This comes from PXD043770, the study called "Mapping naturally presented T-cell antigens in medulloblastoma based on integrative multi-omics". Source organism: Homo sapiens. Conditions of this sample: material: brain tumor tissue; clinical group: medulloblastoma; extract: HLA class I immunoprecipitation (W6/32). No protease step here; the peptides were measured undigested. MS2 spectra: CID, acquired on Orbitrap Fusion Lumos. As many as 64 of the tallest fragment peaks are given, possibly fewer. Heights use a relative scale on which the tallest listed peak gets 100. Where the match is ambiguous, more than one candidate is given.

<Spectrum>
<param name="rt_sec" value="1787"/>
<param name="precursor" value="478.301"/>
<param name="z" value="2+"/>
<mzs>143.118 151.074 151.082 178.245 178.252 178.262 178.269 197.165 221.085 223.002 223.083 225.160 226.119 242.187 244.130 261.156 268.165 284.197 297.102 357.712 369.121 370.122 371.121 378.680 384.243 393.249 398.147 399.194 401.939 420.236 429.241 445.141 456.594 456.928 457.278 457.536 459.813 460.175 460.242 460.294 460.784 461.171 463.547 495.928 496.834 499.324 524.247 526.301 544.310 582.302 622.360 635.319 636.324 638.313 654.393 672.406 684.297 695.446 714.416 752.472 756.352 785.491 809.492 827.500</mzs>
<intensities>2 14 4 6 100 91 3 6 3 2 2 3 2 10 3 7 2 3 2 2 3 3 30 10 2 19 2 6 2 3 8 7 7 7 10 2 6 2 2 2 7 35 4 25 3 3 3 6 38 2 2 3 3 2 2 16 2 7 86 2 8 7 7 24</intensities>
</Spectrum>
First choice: GLLKSPVNK
Confidence: 99%
Calculated monoisotopic mass: 954.5862 Da; Matched intensity: 19%; Cleavages seen: 6 of 8; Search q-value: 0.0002; Protein match: Astrotactin-2 (ASTN2, O75129); Organism: Homo sapiens
Peak assignments:
- 143.12: a(2)
- 244.13: y(2)-NH3
- 261.16: y(2)
- 284.20: b(3)
- 384.24: y(7)-H2O²⁺
- 393.25: y(7)²⁺
- 457.28: y(4)
- 499.32: b(5)
- 526.30: y(5)-H2O
- 544.31: y(5)
- 654.39: y(6)-H2O
- 672.41: y(6)
- 695.45: b(7)
- 785.49: y(7)
- 809.49: b(8)